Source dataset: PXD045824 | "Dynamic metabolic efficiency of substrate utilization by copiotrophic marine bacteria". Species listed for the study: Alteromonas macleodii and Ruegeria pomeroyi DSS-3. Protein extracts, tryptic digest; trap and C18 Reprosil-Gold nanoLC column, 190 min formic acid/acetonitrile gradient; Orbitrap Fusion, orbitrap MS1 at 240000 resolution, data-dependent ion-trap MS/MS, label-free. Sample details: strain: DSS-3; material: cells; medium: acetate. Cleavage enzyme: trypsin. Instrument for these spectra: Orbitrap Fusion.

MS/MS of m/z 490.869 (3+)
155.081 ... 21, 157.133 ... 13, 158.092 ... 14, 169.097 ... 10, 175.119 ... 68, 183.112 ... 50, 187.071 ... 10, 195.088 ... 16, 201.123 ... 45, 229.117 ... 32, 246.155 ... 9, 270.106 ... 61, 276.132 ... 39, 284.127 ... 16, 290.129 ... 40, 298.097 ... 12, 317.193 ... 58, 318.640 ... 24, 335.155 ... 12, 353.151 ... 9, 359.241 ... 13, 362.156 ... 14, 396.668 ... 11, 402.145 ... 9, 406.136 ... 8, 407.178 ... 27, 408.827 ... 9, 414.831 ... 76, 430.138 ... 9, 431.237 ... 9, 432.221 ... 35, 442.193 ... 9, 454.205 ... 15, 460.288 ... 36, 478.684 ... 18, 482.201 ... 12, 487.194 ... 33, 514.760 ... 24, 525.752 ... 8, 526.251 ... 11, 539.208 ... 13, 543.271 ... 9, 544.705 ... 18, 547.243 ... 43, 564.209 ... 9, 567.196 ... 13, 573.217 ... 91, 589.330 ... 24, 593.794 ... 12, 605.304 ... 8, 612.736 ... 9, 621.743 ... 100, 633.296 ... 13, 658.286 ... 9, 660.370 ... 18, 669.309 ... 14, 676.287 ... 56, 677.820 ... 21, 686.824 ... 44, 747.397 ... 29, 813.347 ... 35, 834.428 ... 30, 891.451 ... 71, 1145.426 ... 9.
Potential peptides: {"LDPGDC[Carbamidomethyl]HEDDAAR": 0.99}
PTMs: carbamidomethylation on C6; Chemical formula: C57H87N19O25S; Calculated mass: 1469.5841 Da; Explained intensity: 55%; Bonds covered: 11 of 12; Source protein: Molybdopterin biosynthesis protein (SPO2639, Q5LQ57); Protein positions: 54-66; Protein's organism: Ruegeria pomeroyi; Stretches of unproven order: L1-D2
Identified fragments: 175.12 y1; 246.16 y2; 317.19 y3; 432.22 y4; 547.24 y5; 676.29 y6; 813.35 y7; 407.18 y7^2+; 487.19 y8^2+; 544.71 y9^2+; 1145.43 y10; 573.22 y10^2+; 621.74 y11^2+; 414.83 y11^3+; 229.12 b2; 158.09 y1-NH3; 478.68 y8-NH3^2+; 564.21 y10-H2O^2+; 612.74 y11-H2O^2+; 201.12 a2; 155.08 internal PG; 187.07 internal DA; 270.11 internal DPG; 298.10 internal C[Carbamidomethyl]H; 430.14 internal PGDC[Carbamidomethyl]; 567.20 internal PGDC[Carbamidomethyl]H